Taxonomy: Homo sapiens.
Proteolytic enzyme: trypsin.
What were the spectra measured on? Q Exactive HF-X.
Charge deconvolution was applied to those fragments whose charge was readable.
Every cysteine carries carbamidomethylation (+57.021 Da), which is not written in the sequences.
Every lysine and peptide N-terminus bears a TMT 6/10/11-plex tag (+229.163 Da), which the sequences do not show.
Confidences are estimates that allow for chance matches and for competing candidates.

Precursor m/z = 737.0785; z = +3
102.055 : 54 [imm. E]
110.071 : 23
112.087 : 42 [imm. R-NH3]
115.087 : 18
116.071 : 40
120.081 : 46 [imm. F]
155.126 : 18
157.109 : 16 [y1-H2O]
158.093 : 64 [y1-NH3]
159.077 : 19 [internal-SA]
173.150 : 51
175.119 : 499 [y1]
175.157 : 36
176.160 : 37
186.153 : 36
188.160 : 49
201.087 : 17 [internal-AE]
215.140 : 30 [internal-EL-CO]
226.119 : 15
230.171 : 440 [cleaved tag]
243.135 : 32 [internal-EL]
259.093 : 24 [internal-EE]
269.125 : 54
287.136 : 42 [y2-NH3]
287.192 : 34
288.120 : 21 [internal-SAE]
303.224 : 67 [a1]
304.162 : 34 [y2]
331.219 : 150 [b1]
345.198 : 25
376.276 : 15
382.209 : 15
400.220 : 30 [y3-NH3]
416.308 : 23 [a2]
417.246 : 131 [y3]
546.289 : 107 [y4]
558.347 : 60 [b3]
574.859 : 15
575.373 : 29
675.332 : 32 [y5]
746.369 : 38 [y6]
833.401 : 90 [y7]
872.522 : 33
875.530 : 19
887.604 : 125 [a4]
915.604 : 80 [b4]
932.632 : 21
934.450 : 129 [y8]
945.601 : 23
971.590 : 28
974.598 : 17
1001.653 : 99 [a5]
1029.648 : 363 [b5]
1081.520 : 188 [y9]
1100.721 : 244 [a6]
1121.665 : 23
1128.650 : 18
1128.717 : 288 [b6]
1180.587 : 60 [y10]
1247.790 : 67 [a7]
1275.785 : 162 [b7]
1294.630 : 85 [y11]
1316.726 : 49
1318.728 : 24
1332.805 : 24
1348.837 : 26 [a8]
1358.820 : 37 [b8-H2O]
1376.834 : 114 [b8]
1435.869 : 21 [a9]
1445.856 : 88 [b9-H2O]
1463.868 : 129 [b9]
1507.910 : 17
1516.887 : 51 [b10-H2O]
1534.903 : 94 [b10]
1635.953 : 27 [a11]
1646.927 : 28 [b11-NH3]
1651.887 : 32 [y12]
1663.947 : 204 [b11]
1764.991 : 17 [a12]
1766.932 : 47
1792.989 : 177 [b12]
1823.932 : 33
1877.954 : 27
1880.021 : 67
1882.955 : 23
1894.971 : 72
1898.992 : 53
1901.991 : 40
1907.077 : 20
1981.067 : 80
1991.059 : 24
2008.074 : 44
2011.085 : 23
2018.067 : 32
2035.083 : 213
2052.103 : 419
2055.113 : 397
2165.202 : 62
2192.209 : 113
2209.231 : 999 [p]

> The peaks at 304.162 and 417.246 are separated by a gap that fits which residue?
Delta = 113.084; match: leucine or isoleucine (L/I) (residue mass 113.084).

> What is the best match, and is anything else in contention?
TLNKNVFTSAEELER
How sure: confident, 99%

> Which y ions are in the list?
y1, y2, y3, y4, y5, y6, y7, y8, y9, y10, y11 and y12.